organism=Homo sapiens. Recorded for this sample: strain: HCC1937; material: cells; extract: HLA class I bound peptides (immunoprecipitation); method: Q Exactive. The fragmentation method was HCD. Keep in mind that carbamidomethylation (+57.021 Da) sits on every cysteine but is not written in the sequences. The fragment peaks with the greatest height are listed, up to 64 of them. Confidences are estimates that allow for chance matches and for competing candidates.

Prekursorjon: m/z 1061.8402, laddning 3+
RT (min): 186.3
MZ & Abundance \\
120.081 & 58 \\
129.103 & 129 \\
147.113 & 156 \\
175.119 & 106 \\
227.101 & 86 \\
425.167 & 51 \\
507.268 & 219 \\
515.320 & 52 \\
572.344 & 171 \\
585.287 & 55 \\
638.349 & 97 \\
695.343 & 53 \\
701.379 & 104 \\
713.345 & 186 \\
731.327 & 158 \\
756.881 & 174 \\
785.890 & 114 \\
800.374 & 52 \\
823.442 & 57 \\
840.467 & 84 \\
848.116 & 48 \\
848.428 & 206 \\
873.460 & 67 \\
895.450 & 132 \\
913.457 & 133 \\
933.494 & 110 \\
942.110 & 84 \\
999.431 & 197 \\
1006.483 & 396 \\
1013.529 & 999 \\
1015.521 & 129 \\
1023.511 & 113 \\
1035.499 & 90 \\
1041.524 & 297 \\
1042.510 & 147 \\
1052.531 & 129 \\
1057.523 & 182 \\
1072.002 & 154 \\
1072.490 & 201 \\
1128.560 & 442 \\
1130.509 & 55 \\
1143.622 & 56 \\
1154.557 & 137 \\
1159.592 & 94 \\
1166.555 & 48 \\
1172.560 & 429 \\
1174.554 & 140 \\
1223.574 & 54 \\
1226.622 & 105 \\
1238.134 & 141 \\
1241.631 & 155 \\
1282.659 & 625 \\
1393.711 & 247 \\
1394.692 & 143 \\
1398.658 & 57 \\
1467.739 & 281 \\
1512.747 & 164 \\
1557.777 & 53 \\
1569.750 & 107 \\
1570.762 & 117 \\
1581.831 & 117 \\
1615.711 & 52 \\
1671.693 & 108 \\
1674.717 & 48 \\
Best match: PSTGELQSLQMPESEGPSSLDPSQEGPTGLK
Match probability: 99%
Molecular formula: C133H215N35O53S; Monoisotopic mass: 3182.4925 Da; Precursor error: +2.0 ppm; Share of listed intensity explained: 53%; Cleavages seen: 16 of 30; Precursor neutral mass: 3182.499 Da; Order not fixed by the main ion series: P1-L6, P12-E13, S14-E15, P17-S19, P22-Q24, P27-L30
Fragment assignments: 147.113 -> y1, 515.320 -> y5, 572.344 -> y6, 701.379 -> y7, 1013.529 -> y10, 507.268 -> y10(2+), 1128.560 -> y11, 1241.631 -> y12, 1512.747 -> y15, 756.881 -> y15(2+), 1569.750 -> y16, 1006.483 -> y20(2+), 1072.002 -> y21(2+), 585.287 -> b6, 713.345 -> b7, 800.374 -> b8, 913.457 -> b9, 1041.524 -> b10, 1172.560 -> b11, 1398.658 -> b13, 129.103 -> y1-18, 695.343 -> b7-18, 895.450 -> b9-18, 1023.511 -> b10-18, 1154.557 -> b11-18, 227.101 -> int. PE, 1570.762 -> y16 M+1